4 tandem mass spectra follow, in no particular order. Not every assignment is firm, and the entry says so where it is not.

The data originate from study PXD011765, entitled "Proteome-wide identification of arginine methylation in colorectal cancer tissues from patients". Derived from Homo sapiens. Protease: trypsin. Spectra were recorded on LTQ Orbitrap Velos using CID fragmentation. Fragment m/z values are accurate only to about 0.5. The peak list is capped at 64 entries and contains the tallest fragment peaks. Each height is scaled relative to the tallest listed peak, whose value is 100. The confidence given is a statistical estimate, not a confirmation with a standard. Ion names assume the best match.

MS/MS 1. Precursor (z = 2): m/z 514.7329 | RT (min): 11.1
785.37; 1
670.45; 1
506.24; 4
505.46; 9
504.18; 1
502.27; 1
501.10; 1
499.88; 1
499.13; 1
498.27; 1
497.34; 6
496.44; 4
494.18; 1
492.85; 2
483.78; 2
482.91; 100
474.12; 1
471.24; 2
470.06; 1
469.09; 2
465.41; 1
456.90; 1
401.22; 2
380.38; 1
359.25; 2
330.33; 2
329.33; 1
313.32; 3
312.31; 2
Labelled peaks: -
Peptide matches:
#1 SRDYM[+15.9949]NAR (strong)
Taxon: Homo sapiens

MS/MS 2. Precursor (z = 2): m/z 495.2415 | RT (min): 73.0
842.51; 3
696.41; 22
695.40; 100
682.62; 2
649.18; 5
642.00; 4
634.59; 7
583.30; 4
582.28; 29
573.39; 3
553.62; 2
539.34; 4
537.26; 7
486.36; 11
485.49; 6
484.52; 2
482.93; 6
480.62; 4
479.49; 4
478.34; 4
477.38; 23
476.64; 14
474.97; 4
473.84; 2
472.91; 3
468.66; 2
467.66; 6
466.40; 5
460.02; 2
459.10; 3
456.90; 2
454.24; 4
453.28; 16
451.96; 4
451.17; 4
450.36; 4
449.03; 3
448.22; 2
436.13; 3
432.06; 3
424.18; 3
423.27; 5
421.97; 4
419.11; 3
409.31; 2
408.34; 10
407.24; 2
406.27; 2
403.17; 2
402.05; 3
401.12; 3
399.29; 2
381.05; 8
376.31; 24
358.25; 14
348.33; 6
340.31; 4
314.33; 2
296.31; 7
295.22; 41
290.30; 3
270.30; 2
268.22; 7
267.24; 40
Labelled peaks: {"a2": 267.24, "y2": 290.30, "b2": 295.22, "b3": 408.34, "b3 13C": 409.31, "y3": 453.28, "y3 13C": 454.24, "prec-H2O²⁺": 486.36, "b4": 537.26, "y4": 582.28, "y4 13C": 583.30, "y5": 695.40, "y5 13C": 696.41, "y6": 842.51}
Peptide matches:
#1 FFLEYDR (very strong)
Taxon: Homo sapiens

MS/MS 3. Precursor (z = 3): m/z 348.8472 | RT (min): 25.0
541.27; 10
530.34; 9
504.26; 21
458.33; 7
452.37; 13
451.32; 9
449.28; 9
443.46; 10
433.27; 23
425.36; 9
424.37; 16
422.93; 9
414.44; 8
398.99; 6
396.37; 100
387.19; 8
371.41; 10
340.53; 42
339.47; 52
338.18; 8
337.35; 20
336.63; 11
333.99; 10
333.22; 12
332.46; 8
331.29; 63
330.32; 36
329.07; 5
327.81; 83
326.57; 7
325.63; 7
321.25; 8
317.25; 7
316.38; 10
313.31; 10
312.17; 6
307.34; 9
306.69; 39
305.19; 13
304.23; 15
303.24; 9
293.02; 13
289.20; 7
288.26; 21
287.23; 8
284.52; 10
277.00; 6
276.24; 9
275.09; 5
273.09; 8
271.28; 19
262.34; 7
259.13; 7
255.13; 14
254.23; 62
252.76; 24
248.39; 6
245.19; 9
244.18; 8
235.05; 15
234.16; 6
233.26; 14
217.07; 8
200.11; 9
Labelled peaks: -
Peptide matches: not identified

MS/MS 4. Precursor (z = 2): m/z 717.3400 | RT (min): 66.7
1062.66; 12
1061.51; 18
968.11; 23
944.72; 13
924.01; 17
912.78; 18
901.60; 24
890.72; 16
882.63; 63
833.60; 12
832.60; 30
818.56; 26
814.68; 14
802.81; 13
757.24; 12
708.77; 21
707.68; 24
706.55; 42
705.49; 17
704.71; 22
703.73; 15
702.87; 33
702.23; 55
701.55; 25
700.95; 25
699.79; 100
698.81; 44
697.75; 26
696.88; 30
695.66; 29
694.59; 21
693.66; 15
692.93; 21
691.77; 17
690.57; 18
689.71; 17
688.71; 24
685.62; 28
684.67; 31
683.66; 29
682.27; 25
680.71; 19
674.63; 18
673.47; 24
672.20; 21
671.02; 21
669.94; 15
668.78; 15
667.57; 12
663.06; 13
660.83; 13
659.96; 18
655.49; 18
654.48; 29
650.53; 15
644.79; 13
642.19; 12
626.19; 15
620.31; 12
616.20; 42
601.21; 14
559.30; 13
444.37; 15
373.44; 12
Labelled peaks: {"y4": 444.37, "y5": 559.30, "y6": 616.20, "b5": 620.31, "y12²⁺": 659.96, "b7": 818.56, "b10": 1061.51, "b10 13C": 1062.66}
Peptide matches:
#1 DVEFEVVGDAPEK (very weak)